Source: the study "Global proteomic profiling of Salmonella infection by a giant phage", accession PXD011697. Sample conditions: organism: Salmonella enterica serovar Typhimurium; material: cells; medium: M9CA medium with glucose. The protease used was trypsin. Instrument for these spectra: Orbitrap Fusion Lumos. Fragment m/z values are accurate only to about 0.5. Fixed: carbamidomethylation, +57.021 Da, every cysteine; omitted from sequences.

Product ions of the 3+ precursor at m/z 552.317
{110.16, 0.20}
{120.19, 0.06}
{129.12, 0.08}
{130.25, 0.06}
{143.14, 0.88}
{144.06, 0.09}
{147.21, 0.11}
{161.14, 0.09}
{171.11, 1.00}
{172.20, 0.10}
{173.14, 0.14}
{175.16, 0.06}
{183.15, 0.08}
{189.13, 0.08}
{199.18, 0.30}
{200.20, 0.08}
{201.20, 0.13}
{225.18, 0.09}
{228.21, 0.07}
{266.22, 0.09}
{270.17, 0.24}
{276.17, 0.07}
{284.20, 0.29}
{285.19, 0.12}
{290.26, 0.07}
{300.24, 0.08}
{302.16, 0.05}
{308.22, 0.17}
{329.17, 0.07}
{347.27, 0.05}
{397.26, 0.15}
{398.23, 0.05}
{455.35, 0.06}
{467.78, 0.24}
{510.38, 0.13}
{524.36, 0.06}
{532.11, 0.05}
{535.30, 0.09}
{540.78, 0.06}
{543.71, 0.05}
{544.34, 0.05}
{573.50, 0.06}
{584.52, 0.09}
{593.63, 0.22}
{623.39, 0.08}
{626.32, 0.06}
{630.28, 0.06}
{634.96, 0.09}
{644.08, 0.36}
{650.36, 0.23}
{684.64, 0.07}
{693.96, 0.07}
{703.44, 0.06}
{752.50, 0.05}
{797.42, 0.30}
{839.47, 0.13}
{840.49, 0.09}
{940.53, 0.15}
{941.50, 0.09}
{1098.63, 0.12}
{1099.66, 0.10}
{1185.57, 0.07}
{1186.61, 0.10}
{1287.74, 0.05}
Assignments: y1 +K 147.21, y2 +H 284.20, y3 +L 397.26, y3++ 199.18, y4 +L 510.38, y5 +I 623.39, y6 +E 752.50, y7 +S 839.47, y8 +T 940.53, y10 +GT 1098.63, y11 +S 1185.57, y11++ 593.63, y12++ +T 644.08, b2 +AV 171.11, b3 +V 270.17, b12++ 573.50, y1-H2O 129.12, y2-H2O 266.22, y10-H2O++ 540.78, y11-H2O++ 584.52, y12-H2O++ 634.96, a2 143.14, Imm-H 110.16, y3 M+1 398.23, y7 M+1 840.49, y8 M+1 941.50, y10 M+1 1099.66
Plausible peptides:
1. AVVVTSGTTSEILLHK - firm, 99%
Mods: none | Formula: C73H127N19O24 | Calculated mass: 1653.9301 Da | Cleavages seen: 13 of 15 | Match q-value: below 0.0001